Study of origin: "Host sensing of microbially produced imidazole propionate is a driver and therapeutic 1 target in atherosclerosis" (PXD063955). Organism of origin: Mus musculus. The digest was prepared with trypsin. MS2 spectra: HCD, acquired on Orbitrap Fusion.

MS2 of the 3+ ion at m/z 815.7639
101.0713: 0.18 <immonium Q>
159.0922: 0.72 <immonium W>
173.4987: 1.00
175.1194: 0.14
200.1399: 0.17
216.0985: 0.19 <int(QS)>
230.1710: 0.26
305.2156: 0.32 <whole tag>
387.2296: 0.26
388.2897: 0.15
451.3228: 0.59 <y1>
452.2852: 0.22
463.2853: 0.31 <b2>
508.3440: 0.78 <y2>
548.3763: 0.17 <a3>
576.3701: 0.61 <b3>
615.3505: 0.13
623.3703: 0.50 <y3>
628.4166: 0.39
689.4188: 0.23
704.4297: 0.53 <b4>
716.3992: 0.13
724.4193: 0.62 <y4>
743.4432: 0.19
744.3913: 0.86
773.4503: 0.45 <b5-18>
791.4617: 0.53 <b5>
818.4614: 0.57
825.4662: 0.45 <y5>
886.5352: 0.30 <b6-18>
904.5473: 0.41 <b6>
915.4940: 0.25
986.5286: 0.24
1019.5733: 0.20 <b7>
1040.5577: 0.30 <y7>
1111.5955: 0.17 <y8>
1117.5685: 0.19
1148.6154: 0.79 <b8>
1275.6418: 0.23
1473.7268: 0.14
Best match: [+304.2071]-SALQSIN[+0.9840]EWASQTTDGK[+304.2071], very strong, 99%
Cleavages seen: 14 of 16
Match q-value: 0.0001
From protein: Serpin H1 (Serpinh1, P19324)
Neutral mass: 2444.270 Da
Stretches of unproven order: S1-A2, S11-Q12